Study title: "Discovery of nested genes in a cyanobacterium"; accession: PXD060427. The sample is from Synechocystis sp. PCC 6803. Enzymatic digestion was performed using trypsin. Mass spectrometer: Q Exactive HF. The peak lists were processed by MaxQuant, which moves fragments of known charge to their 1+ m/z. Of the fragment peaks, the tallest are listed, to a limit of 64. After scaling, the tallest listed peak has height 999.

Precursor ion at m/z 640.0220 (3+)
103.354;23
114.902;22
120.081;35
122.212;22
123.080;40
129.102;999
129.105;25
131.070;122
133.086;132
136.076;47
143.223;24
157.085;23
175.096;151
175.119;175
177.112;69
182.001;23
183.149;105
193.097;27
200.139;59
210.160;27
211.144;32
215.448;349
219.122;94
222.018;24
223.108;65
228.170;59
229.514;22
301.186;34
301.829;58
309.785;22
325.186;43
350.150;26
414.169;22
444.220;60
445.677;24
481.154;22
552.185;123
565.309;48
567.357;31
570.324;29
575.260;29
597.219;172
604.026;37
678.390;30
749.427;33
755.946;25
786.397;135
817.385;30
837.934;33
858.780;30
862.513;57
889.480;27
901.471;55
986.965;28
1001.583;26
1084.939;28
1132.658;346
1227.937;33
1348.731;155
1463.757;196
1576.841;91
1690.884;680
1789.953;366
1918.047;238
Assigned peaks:
120.081 → immonium F
175.119 → y1
210.160 → b2-18
211.144 → b2-17
228.170 → b2
325.186 → b3-17
565.309 → y5
570.324 → b5
678.390 → y6
749.427 → y7
786.397 → b7
862.513 → y8
1001.583 → y9-17
1132.658 → y10
1348.731 → y12
1463.757 → y13
1576.841 → y14
1690.884 → y15
1789.953 → y16
1918.047 → precursor
Candidate: KVNIDTDNRLAITAAFR (confidence 99%)
Chemical formula: C83H140N26O26 | Theoretical neutral mass: 1917.0432 Da | From protein: Fructose-bisphosphate aldolase class 2 (fbaA, Q55664)